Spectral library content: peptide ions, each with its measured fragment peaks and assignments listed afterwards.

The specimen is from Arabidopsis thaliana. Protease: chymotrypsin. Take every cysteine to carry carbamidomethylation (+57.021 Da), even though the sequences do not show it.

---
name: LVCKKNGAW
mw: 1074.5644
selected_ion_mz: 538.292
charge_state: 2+
Mz: [205.0939, 243.1075, 289.1296, 333.0800, 346.1877, 352.0590, 365.7123, 369.2261, 417.2263, 429.2040, 432.2158, 436.2459, 436.7106, 437.2019, 438.7271, 445.2537, 448.7255, 468.2954, 478.7303, 490.2264, 492.2052, 499.2933, 505.1862, 505.2642, 513.7706, 517.2842, 527.2737, 528.7563, 529.7797, 530.2626, 530.2736, 532.2879, 550.9293, 575.2440, 575.2980, 586.3522, 601.3130, 613.3252, 621.2224, 629.3798, 642.2997, 649.3828, 657.3423, 659.3268, 660.3142, 667.3862, 672.3345, 697.3500, 703.3931, 704.3365, 709.3441, 720.3350, 734.3143, 753.4077, 780.4391, 817.3950, 863.3957, 863.4265, 873.4965, 890.4081, 906.4633, 931.4553, 962.4807, 1075.5826]
abundance: [7, 5, 5, 4, 8, 6, 7, 5, 4, 7, 17, 6, 4, 4, 6, 5, 7, 5, 4, 5, 4, 7, 6, 5, 4, 9, 6, 5, 3, 15, 5, 4, 5, 4, 16, 3, 4, 4, 5, 11, 11, 6, 4, 18, 6, 4, 4, 4, 20, 4, 4, 4, 3, 6, 5, 4, 11, 26, 5, 4, 4, 3, 28, 100]
label: ["y1+", "internal NGA", null, null, null, null, null, null, "internal CKK", null, "y7++", "b8++", null, null, null, null, null, null, null, null, null, null, null, null, null, null, null, null, "precursor-NH3++", null, null, null, null, null, "y5+", null, null, null, null, "b5+", null, null, null, null, null, null, null, null, "y6+", null, null, null, null, null, null, null, null, "y7+", null, null, null, null, "y8+", "precursor+"]
ID confidence: 0.99

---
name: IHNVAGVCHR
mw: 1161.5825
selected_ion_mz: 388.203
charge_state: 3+
Mz: [218.6374, 218.6434, 234.1267, 236.6082, 251.1523, 252.0958, 252.1107, 252.1470, 280.0997, 295.1512, 298.0960, 312.1790, 323.1835, 333.1523, 333.1679, 342.1703, 347.1828, 351.1786, 361.1651, 365.1935, 377.1870, 379.1704, 381.2007, 394.1641, 412.1773, 422.2175, 434.2226, 436.2677, 438.1548, 451.2433, 455.1823, 464.2602, 472.1714, 472.2090, 479.2369, 507.2310, 518.2729, 525.2590, 536.2921, 550.3190, 554.2513, 564.3312, 571.2798, 573.2715, 577.2910, 592.3179, 608.3278, 611.2729, 628.2753, 628.2997, 638.2829, 682.3098, 699.3346, 701.3131, 707.3908, 709.3226, 791.3612, 798.4022, 807.3720, 808.3802, 808.3990, 896.4090, 912.4502, 923.4216]
abundance: [3, 3, 3, 2, 13, 3, 8, 3, 3, 8, 8, 19, 2, 7, 5, 2, 4, 9, 3, 30, 4, 6, 3, 2, 3, 5, 2, 6, 3, 3, 16, 14, 3, 100, 26, 4, 2, 5, 6, 4, 4, 3, 13, 3, 6, 15, 4, 9, 13, 63, 5, 10, 57, 3, 2, 12, 2, 9, 2, 8, 3, 2, 8, 5]
label: [null, null, null, "y3++", "b2+", null, "internal HN", null, null, "y2-NH3+", "internal CH", "y2+", null, null, null, null, "b3-H2O+", "internal HNV", null, "b3+", null, null, null, null, null, "internal HNVA", null, "a4+", null, null, "y3-NH3+", "b4+", null, "y3+", null, null, "b5-NH3+", "y9++", null, null, "y4-NH3+", null, "y4+", null, null, "b6+", null, "y5-NH3+", null, "y5+", null, "y6-NH3+", "y6+", null, null, null, null, "y7+", null, null, null, null, "y8+", null]
ID confidence: 0.99